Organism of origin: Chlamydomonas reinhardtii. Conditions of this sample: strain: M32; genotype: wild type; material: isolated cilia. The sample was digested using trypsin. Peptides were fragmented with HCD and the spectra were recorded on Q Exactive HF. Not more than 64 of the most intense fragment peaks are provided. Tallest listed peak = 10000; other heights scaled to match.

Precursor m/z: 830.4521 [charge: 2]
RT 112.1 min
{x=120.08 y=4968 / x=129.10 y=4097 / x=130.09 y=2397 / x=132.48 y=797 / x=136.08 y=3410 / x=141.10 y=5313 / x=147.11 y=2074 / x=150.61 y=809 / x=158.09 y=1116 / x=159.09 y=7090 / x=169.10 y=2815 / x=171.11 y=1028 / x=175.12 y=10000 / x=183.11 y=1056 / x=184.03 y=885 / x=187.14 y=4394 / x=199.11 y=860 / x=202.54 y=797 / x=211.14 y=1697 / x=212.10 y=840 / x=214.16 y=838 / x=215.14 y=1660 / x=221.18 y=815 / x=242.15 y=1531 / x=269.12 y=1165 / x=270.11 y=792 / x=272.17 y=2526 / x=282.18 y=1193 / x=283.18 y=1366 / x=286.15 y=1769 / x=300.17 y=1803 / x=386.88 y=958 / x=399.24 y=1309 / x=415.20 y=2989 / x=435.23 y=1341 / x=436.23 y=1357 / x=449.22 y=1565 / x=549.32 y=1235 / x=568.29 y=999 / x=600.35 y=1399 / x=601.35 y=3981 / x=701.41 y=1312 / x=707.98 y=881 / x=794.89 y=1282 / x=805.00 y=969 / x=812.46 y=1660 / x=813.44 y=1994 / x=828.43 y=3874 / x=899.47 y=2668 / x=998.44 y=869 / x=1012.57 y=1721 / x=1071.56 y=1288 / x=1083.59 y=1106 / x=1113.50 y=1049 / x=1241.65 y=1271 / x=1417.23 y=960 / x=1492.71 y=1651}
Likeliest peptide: TLGFSAAIAPNAGAAATR, probable
Modified residues: none
Theoretical neutral mass: 1658.8740 Da
Precursor mass error: +9.4 ppm
Explained intensity: 28%
Bonds covered: 6 of 17
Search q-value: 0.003
Protein: TmcB/TmcC TPR repeats domain-containing protein (CHLRE_01g004124v5, A0A2K3E4X8)
Protein positions: 2009-2026
Species: Chlamydomonas reinhardtii
Observed mass: 1658.890 Da
Assigned peaks: imm(F) at 120.08, y1-NH3 at 158.09, y1 at 175.12, a2 at 187.14, b2 at 215.14, int. IAP at 282.18, y9 at 828.43, y10 at 899.47, y12 at 1083.59, y14 at 1241.65